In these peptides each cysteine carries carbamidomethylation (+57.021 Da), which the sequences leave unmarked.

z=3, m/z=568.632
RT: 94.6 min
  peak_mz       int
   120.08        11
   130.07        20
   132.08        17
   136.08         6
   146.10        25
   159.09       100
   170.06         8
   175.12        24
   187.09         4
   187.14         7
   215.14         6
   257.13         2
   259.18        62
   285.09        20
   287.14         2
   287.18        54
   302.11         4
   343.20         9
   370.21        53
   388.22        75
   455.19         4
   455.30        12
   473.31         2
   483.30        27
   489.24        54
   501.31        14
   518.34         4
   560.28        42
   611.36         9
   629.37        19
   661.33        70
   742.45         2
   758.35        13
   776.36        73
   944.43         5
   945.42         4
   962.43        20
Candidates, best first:
  [Delta:H(2)C(2)]-IFTLQIWDTAGQER 45%
  [Delta:H(2)C(2)]-LFTLQIWDTAGQER 45%
Fragment ions (top candidate):
120.08 imm(F)
159.09 imm(W)
175.12 y1
187.14 internal TL-28
215.14 internal TL
259.18 a2
287.14 y2-17
287.18 b2
302.11 internal WD
343.20 internal TLQ
370.21 b3-18
388.22 b3
473.31 a4
483.30 b4-18
489.24 y4
501.31 b4
560.28 y5
611.36 b5-18
629.37 b5
661.33 y6
742.45 b6
758.35 y7-18
776.36 y7
944.43 y8-18
962.43 y8

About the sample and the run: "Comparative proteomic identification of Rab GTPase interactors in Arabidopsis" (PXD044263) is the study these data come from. Taxon: Arabidopsis thaliana. Recorded for this sample: strain: Col-0; material: roots; treatment: naphthyl acetic acid; dose: 5 µM; time: 3 days after treatment (17 days growth); medium: 0.3x Murashige and Skoog, 1% sucrose, liquid; extract: anti-GFP co-immunoprecipitation of crosslinked microsomes. Digestion of the proteins employed trypsin. Analysis was carried out on Q Exactive.